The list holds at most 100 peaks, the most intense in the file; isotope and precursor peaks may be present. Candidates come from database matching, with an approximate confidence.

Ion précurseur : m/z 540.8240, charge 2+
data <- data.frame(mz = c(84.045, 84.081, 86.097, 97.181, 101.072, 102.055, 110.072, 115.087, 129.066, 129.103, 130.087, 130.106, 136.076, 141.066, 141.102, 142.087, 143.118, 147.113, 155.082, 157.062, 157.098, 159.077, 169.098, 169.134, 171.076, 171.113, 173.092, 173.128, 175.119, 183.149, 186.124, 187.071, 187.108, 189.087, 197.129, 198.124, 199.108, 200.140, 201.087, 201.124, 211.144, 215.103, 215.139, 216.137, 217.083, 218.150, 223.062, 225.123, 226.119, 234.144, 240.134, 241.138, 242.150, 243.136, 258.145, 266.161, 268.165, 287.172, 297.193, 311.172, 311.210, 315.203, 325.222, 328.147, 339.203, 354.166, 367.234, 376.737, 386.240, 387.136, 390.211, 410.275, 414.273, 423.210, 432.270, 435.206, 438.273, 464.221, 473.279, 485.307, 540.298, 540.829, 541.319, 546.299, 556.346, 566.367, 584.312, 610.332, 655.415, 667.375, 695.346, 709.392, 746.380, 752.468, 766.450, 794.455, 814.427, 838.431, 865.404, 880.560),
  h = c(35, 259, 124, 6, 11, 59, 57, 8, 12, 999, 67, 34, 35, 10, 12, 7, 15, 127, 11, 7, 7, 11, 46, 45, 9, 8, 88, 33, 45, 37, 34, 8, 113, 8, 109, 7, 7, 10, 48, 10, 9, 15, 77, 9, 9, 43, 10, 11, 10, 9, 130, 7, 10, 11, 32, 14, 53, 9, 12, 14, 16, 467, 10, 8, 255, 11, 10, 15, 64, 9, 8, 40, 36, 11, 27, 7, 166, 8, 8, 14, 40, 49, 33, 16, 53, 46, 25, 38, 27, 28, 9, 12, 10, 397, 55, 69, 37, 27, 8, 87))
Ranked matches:
- AEKPVAAVPAK | almost certain, 99%
Modified residues: none
Theoretical neutral mass: 1079.6339 Da
Measured neutral mass: 1079.633 Da
Order not fixed by the main ion series: A1-E2
Labelled peaks: imm. E-H2O 84.045 | imm. K-NH3 84.081 | imm. E 102.055 | y1-H2O 129.103 | y1-NH3 130.087 | y1-H2O isotope 130.106 | y1 147.113 | a2 173.092 | y2-H2O 200.140 | b2 201.087 | y2-NH3 201.124 | y2 218.150 | int(VAA) 242.150 | int(PVA) 268.165 | y3-H2O 297.193 | b3-H2O 311.172 | y3 315.203 | int(KPV) 325.222 | int(PVAA) 339.203 | y8^2 376.737 | y4 414.273 | y9-NH3^2 432.270 | int(PVAAV) 438.273 | y5 485.307 | y6 556.346 | y7 655.415 | b7 667.375 | y8 752.468 | b8 766.450 | y9 880.560

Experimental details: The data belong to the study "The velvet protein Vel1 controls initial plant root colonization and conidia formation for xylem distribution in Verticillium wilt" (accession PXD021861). Origin (species): Verticillium dahliae JR2. The proteins underwent trypsin digestion. MS used: Q Exactive HF. The software merged each recognised isotope cluster into one peak at charge 1.